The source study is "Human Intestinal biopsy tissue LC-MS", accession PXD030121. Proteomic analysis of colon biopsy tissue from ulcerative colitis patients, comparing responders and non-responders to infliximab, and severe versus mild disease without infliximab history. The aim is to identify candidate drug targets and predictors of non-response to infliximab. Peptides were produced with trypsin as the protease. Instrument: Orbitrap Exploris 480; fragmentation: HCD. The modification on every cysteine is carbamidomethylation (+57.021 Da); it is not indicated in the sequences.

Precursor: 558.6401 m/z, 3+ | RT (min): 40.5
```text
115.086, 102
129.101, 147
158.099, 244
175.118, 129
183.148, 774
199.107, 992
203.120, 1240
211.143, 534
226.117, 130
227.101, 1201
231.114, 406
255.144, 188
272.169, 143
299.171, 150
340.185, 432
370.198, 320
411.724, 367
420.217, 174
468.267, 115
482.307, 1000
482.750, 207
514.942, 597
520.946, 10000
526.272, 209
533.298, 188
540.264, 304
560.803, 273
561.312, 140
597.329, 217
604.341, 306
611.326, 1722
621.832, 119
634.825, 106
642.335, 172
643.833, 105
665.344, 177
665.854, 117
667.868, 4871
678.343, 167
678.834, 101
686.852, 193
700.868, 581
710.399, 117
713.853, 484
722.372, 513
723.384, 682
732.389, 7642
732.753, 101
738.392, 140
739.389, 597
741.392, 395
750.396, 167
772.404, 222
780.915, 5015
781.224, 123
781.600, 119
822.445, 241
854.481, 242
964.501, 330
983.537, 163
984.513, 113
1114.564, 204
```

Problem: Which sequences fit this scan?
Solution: LPELTRPQPCPLPR, high, 99%

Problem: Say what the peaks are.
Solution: 520.946 -> y13+++, 732.389 -> y12++, 780.915 -> y13++, 667.868 -> y11++, 611.326 -> y10++, 227.101 -> int PE, 482.307 -> y4, 199.107 -> int PE-CO, 183.148 -> a2, 723.384 -> y12-H2O++, 739.389 -> y6, 211.143 -> b2, 340.185 -> b3, 741.392 -> b13-H2O++, 964.501 -> y8, 370.198 -> y6++, 560.803 -> y9++, 772.404 -> y13-NH3++, 597.329 -> int PELTR, 482.750 -> y8++, 255.144 -> y2-NH3, 642.335 -> y5, 750.396 -> b13++, 272.169 -> y2, 226.117 -> int PQ, 175.118 -> y1, 468.267 -> b8++